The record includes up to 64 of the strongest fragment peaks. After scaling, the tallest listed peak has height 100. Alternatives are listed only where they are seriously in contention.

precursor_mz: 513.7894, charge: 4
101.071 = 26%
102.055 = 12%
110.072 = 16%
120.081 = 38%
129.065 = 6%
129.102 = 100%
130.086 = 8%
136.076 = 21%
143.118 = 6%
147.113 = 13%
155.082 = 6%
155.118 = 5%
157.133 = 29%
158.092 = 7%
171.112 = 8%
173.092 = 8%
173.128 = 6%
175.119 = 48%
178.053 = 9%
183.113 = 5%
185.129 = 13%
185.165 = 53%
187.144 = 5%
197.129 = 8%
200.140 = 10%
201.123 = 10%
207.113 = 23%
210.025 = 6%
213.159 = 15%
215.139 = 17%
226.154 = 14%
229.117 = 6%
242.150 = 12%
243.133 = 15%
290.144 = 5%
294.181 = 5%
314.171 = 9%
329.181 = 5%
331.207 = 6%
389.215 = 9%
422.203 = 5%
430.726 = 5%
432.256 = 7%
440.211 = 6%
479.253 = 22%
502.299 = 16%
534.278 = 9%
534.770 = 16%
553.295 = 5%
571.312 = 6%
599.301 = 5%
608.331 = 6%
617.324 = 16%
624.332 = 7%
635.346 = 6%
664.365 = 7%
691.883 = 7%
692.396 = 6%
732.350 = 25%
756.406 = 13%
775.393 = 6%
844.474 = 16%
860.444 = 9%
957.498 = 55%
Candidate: VLEAKELALQPKDDIVDR
Posterior probability: 0.99
Elemental formula: C90H154N24O30 | Calculated mass: 2051.1263 Da | Mass error: +1.1 ppm | Matched intensity: 43% | Bonds covered: 12 of 17 | Measured neutral mass: 2051.128 Da | Residues whose order the peaks leave open: V1-L2, E3-K5, A8-Q10
Labelled peaks: y1+ at 175.119, y2+ at 290.144, y3+ at 389.215, y4+ at 502.299, y5+ at 617.324, y6+ at 732.350, y7+ at 860.444, y7++ at 430.726, y8+ at 957.498, y8++ at 479.253, y11++ at 635.346, y12++ at 691.883, y13++ at 756.406, b2+ at 213.159, y1-NH3+ at 158.092, y9-H2O++ at 534.278, y9-NH3++ at 534.770, a2+ at 185.165, LEA internal at 314.171, EAK internal at 329.181, Imm-Q at 101.071, Imm-E at 102.055

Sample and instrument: This sample is of Homo sapiens origin. Experimental condition: material: peripheral blood mononuclear cells; treatment: inflammatory stimulation; extract: cytoplasmic protein fraction; method: Q Exactive, shotgun LC-MS/MS. The peptides come from proteins digested with trypsin. The spectra were recorded with HCD fragmentation.